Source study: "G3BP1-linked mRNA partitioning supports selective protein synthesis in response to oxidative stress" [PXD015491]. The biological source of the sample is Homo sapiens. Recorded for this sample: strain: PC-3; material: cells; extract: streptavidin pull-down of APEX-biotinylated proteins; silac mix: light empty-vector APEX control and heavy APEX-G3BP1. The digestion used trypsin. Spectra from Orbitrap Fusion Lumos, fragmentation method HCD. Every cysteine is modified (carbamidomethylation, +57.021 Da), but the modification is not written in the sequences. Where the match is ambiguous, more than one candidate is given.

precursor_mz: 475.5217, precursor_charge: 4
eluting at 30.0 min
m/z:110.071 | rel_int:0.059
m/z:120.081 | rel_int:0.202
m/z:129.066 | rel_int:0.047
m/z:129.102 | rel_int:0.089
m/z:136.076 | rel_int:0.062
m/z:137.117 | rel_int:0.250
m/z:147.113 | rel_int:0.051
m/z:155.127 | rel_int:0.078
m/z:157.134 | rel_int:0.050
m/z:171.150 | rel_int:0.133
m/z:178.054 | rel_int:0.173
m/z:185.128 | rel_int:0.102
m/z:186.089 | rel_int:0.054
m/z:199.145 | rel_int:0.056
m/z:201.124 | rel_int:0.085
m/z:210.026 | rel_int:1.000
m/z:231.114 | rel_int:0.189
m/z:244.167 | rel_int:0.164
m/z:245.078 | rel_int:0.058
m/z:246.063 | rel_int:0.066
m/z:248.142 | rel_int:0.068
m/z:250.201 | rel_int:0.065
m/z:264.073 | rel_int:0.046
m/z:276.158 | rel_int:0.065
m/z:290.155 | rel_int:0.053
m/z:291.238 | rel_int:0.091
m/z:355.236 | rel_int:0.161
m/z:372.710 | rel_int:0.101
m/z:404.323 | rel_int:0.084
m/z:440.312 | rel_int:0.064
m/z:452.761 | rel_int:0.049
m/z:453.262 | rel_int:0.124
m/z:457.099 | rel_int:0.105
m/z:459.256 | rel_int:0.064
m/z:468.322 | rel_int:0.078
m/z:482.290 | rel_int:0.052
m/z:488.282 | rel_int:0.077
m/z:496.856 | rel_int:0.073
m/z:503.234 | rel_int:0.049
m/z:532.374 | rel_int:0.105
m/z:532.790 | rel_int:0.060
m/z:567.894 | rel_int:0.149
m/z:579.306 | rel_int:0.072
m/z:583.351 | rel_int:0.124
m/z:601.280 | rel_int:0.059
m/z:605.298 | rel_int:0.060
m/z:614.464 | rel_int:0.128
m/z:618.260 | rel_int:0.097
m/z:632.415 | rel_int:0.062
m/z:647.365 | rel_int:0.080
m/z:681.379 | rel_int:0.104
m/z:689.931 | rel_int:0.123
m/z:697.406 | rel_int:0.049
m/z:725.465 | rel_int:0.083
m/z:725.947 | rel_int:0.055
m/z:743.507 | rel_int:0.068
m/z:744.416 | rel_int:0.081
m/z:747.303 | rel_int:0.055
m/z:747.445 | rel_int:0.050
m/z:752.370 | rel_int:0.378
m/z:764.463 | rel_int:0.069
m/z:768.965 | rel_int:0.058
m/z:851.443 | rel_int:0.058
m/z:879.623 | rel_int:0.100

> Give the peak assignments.
* 155.127 = y1+
* 291.238 = y2+
* 404.323 = y3+
* 614.464 = y5+
* 743.507 = y6+
* 879.623 = y7+
* 440.312 = y7++
* 496.856 = y8++
* 532.374 = y9++
* 567.894 = y10++
* 632.415 = y11++
* 689.931 = y12++
* 768.965 = y14++
* 137.117 = y1-H2O+
* 503.234 = b5-H2O+
* 618.260 = b6-H2O+
* 747.303 = b7-H2O+
* 248.142 = a2+
* 120.081 = imm F

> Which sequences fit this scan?
QFSSADEAALK[+8.0142]EPIIK[+8.0142]K[+8.0142] (firm, 99%)